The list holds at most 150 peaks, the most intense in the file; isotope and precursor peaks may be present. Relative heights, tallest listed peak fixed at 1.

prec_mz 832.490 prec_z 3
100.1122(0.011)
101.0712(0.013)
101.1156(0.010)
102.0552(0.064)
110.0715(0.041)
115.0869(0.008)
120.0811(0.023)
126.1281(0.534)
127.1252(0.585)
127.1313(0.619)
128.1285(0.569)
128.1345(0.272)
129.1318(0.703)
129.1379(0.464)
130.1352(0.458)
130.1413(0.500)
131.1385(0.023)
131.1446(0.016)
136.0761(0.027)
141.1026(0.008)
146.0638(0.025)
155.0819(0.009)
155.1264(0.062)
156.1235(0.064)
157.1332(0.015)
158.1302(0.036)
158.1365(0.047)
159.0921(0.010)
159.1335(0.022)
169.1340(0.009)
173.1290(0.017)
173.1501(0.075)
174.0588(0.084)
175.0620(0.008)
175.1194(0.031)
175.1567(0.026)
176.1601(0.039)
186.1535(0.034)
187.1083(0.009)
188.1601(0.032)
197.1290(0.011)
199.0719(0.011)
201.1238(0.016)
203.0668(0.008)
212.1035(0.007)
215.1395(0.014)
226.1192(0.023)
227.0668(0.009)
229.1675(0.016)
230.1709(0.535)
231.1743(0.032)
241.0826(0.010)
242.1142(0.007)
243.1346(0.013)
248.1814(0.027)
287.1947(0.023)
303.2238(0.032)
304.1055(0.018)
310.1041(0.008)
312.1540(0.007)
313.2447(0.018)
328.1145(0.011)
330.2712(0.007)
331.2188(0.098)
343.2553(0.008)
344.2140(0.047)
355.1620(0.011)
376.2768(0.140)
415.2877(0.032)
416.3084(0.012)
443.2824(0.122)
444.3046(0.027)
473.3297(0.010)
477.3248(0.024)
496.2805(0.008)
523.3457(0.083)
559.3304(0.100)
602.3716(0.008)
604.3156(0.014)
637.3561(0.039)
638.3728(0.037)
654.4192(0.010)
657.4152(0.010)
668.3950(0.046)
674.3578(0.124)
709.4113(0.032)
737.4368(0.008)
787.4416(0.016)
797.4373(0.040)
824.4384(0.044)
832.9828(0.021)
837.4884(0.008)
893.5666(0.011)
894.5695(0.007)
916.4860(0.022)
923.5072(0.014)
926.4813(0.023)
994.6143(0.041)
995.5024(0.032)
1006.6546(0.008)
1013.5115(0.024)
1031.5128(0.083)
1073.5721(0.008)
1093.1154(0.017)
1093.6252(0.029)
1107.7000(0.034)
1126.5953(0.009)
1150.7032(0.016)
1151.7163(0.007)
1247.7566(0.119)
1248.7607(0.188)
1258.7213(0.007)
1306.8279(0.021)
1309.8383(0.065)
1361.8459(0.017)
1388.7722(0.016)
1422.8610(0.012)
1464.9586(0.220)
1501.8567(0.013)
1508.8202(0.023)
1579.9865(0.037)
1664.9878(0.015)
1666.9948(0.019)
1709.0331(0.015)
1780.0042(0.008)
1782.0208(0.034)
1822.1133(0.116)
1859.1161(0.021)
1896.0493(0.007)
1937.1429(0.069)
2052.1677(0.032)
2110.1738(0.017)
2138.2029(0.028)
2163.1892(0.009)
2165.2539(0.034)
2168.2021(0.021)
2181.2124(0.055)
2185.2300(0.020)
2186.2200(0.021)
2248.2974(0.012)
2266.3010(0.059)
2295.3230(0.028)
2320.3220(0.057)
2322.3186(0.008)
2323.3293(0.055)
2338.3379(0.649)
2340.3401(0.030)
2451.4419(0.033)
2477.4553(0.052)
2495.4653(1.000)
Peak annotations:
| m/z | ion |
|---|---|
| 2495.4653 | precursor |
| 129.1318 | reporter ion |
| 127.1313 | reporter ion |
| 127.1252 | reporter ion |
| 128.1285 | reporter ion |
| 230.1709 | intact tag |
| 126.1281 | reporter ion |
| 130.1413 | reporter ion |
| 129.1379 | reporter ion |
| 130.1352 | reporter ion |
| 128.1345 | reporter ion |
| 1464.9586 | y6 |
| 376.2768 | y1 |
| 674.3578 | b4 |
| 1822.1133 | y9 |
| 559.3304 | b3 |
| 331.2188 | b1 |
| 1031.5128 | b7 |
| 1937.1429 | y10 |
| 102.0552 | imm. E |
| 994.6143 | y4 |
| 637.3561 | y3 |
| 1579.9865 | y7 |
| 1107.7000 | y5 |
| 2165.2539 | y12 |
| 303.2238 | a1 |
| 231.1743 | intact tag iso1 |
| 2052.1677 | y11 |
| 444.3046 | b2 |
| 477.3248 | y2 |
| 1013.5115 | b7-H2O |
| 131.1385 | reporter ion |
| 916.4860 | b6 |
| 1859.1161 | b10 |
| 131.1446 | reporter ion |
| 787.4416 | b5 |
| 1388.7722 | b8 |
| 1709.0331 | y8 |
| 1501.8567 | b9 |
| 416.3084 | a2 |
Sequence: (tmt)-TIDDLEDK(tmt)LK(tmt)C(cam)TK(tmt)
Certainty: firm, 99%
PTMs: a TMT 6/10/11-plex tag on the N-terminus, a TMT 6/10/11-plex tag on K8, a TMT 6/10/11-plex tag on K10, carbamidomethylation on C11 and a TMT 6/10/11-plex tag on K13 | Intensity explained: 69% | Backbone bonds with an ion: 12 of 12 | From protein: Isoform 2 of Tropomyosin alpha-3 chain (TPM3, P06753-2) | Location: 216-228 | Neutral mass: 2494.448 Da | Order not fixed by the main ion series: none

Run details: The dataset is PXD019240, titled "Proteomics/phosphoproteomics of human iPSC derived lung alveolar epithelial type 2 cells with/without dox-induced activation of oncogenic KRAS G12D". The sample was obtained from Homo sapiens. Recorded for this sample: strain: iPSC line with NKX2-1 GFP and SFTPC tdTomato reporters; material: iPSC-derived alveolar epithelial type 2 cells; genotype: doxycycline-inducible KRAS G12D in AAVS1; extract: whole proteome; tmt mix: doxycycline vs vehicle. The protease used was trypsin. Mass spectrometer: Q Exactive HF-X. Multiply charged fragments may be listed at their singly charged m/z, since the data were charge-deconvoluted.